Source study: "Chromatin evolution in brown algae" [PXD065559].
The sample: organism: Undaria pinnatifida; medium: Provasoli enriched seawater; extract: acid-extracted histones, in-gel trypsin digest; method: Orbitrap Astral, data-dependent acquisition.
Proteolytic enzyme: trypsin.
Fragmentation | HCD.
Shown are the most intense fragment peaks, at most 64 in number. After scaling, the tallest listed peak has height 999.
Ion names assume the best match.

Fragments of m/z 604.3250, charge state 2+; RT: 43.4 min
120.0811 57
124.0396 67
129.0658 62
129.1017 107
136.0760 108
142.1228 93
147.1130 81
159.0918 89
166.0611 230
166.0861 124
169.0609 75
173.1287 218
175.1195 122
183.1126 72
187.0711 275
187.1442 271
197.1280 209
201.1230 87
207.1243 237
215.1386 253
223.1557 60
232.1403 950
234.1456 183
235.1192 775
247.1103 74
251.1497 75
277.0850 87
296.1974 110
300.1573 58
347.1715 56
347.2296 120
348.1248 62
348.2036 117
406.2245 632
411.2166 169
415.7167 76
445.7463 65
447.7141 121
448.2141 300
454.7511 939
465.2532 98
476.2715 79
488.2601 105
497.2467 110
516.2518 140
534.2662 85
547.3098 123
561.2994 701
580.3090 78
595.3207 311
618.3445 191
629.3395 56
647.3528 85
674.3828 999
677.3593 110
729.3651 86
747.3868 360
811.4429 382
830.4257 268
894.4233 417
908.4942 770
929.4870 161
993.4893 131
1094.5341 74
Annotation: y1 +R (175.1195), y2 +G (232.1403), y3 +D (347.1715), y4 +T (448.2141), y5 +I (561.2994), y6 +L (674.3828), y7 +H (811.4429), y7^2 (406.2245), y8 +P (908.4942), y8^2 (454.7511), b2 +EG (187.0711), b3 +L (300.1573), b5 +PH (534.2662), b6 +L (647.3528), y8-18^2 (445.7463), b2-18 (169.0609), b5-18 (516.2518), b6-18 (629.3395), p-18^2 (595.3207), int IT-28 (187.1442), int IT-18 (197.1280), int PH-28 (207.1243), int IT (215.1386), int HL-28 (223.1557), int PH (235.1192), int HL (251.1497), int LPH (348.2036), int PHLITD (677.3593)
What it could be:
1) EGLPHLITDGR (almost certain, 99%)
Modifications: none
Theoretical neutral mass: 1206.6357 Da
Intensity explained: 66%
Bond coverage: 9 of 10
Observed mass: 1206.635 Da